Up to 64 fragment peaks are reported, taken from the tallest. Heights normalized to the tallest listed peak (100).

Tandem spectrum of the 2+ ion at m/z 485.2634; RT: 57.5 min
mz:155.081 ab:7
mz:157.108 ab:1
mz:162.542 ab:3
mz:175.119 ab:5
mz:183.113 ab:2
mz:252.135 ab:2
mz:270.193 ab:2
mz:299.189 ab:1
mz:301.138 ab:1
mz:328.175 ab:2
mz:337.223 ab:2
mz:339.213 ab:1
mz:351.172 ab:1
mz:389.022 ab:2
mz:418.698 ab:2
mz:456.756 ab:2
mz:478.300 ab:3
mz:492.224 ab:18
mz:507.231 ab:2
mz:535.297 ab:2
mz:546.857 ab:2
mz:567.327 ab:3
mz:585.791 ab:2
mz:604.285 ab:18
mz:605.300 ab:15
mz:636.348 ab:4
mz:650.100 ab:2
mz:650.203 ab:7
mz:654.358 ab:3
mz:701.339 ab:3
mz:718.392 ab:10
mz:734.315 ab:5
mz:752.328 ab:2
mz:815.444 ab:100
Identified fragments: 175.119 = y1, 492.224 = y4, 718.392 = y6, 815.444 = y7, 456.756 = y8^2+, 155.081 = b2, 252.135 = b3, 478.300 = b5, 157.108 = y1-18
Candidates, best first:
- GPPLLGMER (confidence 99%)
PTMs: none | Theoretical neutral mass: 968.5113 Da | Precursor mass error: +0.9 ppm | Cleavages seen: 5 of 8 | Order not fixed by the main ion series: G6-E8

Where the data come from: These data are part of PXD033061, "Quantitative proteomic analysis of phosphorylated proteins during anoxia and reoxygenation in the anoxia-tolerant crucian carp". This sample is of Carassius carassius origin. Conditions of this sample: material: brain; extract: phosphopeptides (TiO2 enrichment). The digest was prepared with trypsin. Acquisition was done on Q Exactive.